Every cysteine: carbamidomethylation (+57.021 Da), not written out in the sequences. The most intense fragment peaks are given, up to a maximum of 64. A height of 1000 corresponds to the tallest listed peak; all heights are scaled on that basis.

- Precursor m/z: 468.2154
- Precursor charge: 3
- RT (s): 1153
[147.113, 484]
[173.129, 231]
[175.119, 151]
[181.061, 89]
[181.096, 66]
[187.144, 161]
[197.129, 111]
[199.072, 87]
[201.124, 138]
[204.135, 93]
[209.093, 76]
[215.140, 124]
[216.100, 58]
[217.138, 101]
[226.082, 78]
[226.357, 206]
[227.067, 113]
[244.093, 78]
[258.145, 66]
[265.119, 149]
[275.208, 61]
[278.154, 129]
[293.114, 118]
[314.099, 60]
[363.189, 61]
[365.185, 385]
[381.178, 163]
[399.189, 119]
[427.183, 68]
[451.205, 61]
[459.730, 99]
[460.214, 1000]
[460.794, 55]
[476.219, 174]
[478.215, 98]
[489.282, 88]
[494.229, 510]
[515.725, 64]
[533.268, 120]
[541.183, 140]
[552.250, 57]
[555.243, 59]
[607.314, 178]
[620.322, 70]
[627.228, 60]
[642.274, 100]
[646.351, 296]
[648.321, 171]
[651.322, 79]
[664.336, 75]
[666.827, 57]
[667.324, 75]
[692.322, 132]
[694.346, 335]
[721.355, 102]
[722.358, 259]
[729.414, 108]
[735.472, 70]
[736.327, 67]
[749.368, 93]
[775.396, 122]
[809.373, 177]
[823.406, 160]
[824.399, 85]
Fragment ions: 147.113 [y1 +K], 363.189 [y3 +SE], 478.215 [y4 +D], 648.321 [y6 +GL], 749.368 [y7 +T], 541.183 [b4], 258.145 [y2-H2O], 555.243 [b10-H2O(2+)]
Possible peptides:
- CHDQLTGLDSEK, 90%
Mods: only the fixed ones
Formula: C56H91N17O23S
Neutral mass: 1401.624 Da
Residues whose order the peaks leave open: C1-Q4, G7-L8, S10-E11

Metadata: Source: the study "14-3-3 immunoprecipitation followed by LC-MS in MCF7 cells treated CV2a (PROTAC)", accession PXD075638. Source species: Homo sapiens. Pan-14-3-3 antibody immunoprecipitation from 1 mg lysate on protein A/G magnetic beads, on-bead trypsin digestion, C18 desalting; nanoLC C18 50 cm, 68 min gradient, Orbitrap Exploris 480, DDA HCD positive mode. Experimental condition: strain: MCF7; material: cells; extract: pan-14-3-3 immunoprecipitation. The peptides come from proteins digested with trypsin. Which instrument and fragmentation? Orbitrap Exploris 480 and HCD.